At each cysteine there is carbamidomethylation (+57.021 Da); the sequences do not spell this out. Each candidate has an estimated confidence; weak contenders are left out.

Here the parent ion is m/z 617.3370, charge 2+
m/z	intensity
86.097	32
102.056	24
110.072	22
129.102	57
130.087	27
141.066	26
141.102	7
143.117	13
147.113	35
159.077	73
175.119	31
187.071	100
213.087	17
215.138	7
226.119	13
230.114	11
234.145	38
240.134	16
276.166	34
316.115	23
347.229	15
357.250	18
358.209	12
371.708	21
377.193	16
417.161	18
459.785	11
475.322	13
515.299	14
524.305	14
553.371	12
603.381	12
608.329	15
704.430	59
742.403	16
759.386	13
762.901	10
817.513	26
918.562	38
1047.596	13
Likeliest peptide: GEETLTQKLSK
ID confidence: very strong, 99%
Competing matches: none
Chemical formula: C52H92N14O20
Backbone bonds with an ion: 9 of 10
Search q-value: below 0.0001
Organism: Myxococcus xanthus
Precursor neutral mass: 1232.659 Da
Annotated peaks: 187.07 = b2, 159.08 = a2, 704.43 = y6, 129.10 = y1-H2O, 234.15 = y2, 918.56 = y8, 147.11 = y1, 86.10 = imm L/I, 130.09 = y1-NH3, 817.51 = y7, 102.06 = imm E, 316.12 = b3, 417.16 = b4, 347.23 = y3, 608.33 = prec-H2O^2, 515.30 = y9-H2O^2, 524.31 = y9^2, 475.32 = y4, 1047.60 = y9, 358.21 = internal TQK, 603.38 = y5, 459.79 = y8^2, 230.11 = internal TQ, 215.14 = internal TL

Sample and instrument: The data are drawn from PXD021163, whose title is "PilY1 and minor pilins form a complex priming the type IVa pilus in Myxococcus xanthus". Sample: Myxococcus xanthus DK 1622. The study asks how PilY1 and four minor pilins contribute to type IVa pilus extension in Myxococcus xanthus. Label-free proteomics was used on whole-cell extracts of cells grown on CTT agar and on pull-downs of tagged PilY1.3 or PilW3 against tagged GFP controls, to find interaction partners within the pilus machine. Recorded for this sample: strain: DK1622 derivative. Peptides were generated by digestion with trypsin. Instrument = Q Exactive.